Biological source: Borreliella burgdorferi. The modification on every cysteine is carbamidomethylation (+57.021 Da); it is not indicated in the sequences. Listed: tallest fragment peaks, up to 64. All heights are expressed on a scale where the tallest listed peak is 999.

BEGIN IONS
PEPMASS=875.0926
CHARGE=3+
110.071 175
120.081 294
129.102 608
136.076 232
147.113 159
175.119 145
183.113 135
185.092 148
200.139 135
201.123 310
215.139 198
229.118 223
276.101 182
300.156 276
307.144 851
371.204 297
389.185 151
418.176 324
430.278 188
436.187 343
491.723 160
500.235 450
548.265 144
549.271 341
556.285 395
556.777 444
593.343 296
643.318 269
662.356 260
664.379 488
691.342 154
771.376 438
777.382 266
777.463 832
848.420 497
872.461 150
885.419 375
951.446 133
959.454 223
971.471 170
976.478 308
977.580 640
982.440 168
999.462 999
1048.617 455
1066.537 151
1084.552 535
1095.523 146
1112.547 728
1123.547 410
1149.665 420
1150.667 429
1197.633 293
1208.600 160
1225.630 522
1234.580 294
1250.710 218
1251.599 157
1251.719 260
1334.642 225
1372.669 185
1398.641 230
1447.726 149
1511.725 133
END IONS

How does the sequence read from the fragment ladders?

Charge 3+ and m/z 875.0926 put the neutral mass of the precursor at 2622.256 Da.

y series read C-terminus first; origin at water plus a proton (19.018):
y1 147.113: +128.095 = K
y2 307.144: +160.031 = C(+57.02)
y3 436.187: +129.043 = E
y4 549.271: +113.084 = L/I
y5 662.356: +113.085 = L/I
y6 777.382: +115.026 = D
y7 848.420: +71.038 = A
y8 976.478: +128.058 = Q
y9 1123.547: +147.069 = F
y10 1251.599: +128.052 = Q
y11 1398.641: +147.042 = M(+15.99)
y12 1511.725: +113.084 = L/I
Delta (MH+ - last y): 1111.54 = an unassigned stretch

With a proton (1.007) as the starting point, the b ladder from the N-terminus reads:
b 371.204: +370.197 = an unassigned stretch
b 556.285: +185.081 = possibly A + N, or G + Q
b 643.318: +87.033 = S
b 771.376: +128.058 = Q
b 885.419: +114.043 = N
b 999.462: +114.043 = N
b 1112.547: +113.085 = L/I
b 1225.630: +113.083 = L/I
b 1372.669: +147.039 = M(+15.99)

These singly charged ions give only part of the sequence: [370.197 Da][185.081 Da]SQNNLLM[+15.9949]QFQADLLECK. Mass does not tell L from I, so L stands for either.

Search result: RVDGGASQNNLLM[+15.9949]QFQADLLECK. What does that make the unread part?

The gap of 370.197 is RVD, calculated 370.196.
The gap of 185.081 is GGA, calculated 185.080.
Total: 2622.253 Da calculated, 2622.256 Da from the precursor.

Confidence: 99%
Peak labels:
* 120.081 = b2-NH3(2+)
* 129.102 = y1-H2O
* 147.113 = y1
* 201.123 = int(DL-CO)
* 229.118 = int(DL)
* 276.101 = int(M[+15.9949]Q)
* 300.156 = int(ADL)
* 307.144 = y2
* 371.204 = b3
* 389.185 = int(LM[+15.9949]Q)
* 418.176 = y3-H2O
* 436.187 = y3
* 491.723 = b10-NH3(2+)
* 500.235 = b10(2+)
* 548.265 = b11-NH3(2+)
* 549.271 = y4
* 556.285 = b6
* 556.777 = b11(2+)
* 643.318 = b7
* 662.356 = y5
* 771.376 = b8
* 777.382 = y6
* 848.420 = y7
* 885.419 = b9
* 959.454 = y8-NH3
* 971.471 = a10
* 976.478 = y8
* 982.440 = b10-NH3
* 999.462 = b10
* 1084.552 = a11
* 1095.523 = b11-NH3
* 1112.547 = b11
* 1123.547 = y9
* 1197.633 = a12
* 1208.600 = b12-NH3
* 1225.630 = b12
* 1234.580 = y10-NH3
* 1251.599 = y10
* 1334.642 = y11-CH4SO
* 1372.669 = b13
* 1398.641 = y11
* 1447.726 = y12-CH4SO
* 1511.725 = y12